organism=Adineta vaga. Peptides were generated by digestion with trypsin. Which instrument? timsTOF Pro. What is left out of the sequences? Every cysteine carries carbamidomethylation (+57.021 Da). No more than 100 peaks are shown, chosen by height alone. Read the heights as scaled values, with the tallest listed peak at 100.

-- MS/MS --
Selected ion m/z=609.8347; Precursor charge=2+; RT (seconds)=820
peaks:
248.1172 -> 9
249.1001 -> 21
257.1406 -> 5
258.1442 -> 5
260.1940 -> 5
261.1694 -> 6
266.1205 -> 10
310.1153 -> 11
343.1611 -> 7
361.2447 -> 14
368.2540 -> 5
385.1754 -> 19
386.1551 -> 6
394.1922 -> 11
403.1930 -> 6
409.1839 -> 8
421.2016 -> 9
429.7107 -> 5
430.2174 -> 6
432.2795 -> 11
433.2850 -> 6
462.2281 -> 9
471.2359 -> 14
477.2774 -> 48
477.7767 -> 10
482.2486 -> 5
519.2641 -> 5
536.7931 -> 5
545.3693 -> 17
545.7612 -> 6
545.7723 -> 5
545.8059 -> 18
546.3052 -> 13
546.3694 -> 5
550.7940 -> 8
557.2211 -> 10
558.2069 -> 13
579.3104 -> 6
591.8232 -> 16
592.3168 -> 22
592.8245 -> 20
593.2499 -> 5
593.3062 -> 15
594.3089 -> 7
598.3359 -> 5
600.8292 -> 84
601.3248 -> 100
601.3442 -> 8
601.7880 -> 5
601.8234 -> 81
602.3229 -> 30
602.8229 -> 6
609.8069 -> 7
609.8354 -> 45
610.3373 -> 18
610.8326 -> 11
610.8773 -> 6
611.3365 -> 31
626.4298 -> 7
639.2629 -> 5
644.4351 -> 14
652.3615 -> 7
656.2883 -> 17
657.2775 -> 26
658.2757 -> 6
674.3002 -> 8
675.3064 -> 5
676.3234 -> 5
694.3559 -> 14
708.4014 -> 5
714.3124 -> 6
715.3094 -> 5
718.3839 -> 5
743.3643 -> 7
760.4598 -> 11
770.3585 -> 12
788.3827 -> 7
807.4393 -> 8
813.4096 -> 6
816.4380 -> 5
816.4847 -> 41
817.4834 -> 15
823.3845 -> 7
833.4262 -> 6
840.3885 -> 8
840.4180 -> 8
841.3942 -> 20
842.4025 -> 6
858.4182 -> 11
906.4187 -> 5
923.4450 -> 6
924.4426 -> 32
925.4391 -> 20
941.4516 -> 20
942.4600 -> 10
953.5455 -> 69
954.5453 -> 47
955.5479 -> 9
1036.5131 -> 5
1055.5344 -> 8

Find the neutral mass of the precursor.
1217.655 Da, from (m/z − 1.00728) × 2.

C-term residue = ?
It is lysine (K).

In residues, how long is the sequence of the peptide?
Length: 11 residues.

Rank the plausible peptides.
QHHGDVLATLK
Estimated confidence: fairly high, 95%

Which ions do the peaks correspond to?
{"248.1172": "b(2)-18", "249.1001": "b(2)-17", "260.1940": "y(2)", "266.1205": "b(2)", "310.1153": "internal HGD", "361.2447": "y(3)", "385.1754": "b(3)-18", "386.1551": "b(3)-17", "394.1922": "b(7)^2+", "409.1839": "internal HGDV", "421.2016": "b(8)-17^2+", "429.7107": "b(8)^2+", "432.2795": "y(4)", "433.2850": "y(4) isotope", "471.2359": "b(9)-18^2+", "477.2774": "y(9)^2+", "477.7767": "y(9)^2+ isotope", "536.7931": "y(10)-18^2+", "545.3693": "y(5)", "545.8059": "y(10)^2+", "546.3052": "y(10)^2+ isotope", "557.2211": "b(5)-18", "558.2069": "b(5)-17", "600.8292": "precursor-18^2+", "601.3248": "precursor-17^2+", "601.8234": "precursor-17^2+ isotope", "602.3229": "precursor-17^2+ 2nd isotope", "602.8229": "precursor-17^2+ 3rd isotope", "609.8354": "precursor^2+", "610.3373": "precursor^2+ isotope", "626.4298": "y(6)-18", "644.4351": "y(6)", "656.2883": "b(6)-18", "657.2775": "b(6)-17", "658.2757": "b(6)-17 isotope", "674.3002": "b(6)", "675.3064": "b(6) isotope", "770.3585": "b(7)-17", "816.4847": "y(8)", "817.4834": "y(8) isotope", "840.4180": "b(8)-18", "841.3942": "b(8)-17", "842.4025": "b(8)-17 isotope", "858.4182": "b(8)", "941.4516": "b(9)-18", "942.4600": "b(9)-18 isotope", "953.5455": "y(9)", "954.5453": "y(9) isotope", "955.5479": "y(9) 2nd isotope", "1055.5344": "b(10)-17"}

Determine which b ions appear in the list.
b2, b6, b7 and b8.

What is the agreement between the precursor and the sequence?
Calc. m/z 609.8331, error +2.6 ppm.

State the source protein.
Nascent polypeptide-associated complex subunit alpha-like UBA domain-containing protein (EDS130_LOCUS17598, A0A814KUM6, Adineta ricciae), residues 111 to 121 (not unique: other genes encoding it, 2).

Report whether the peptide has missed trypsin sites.
None.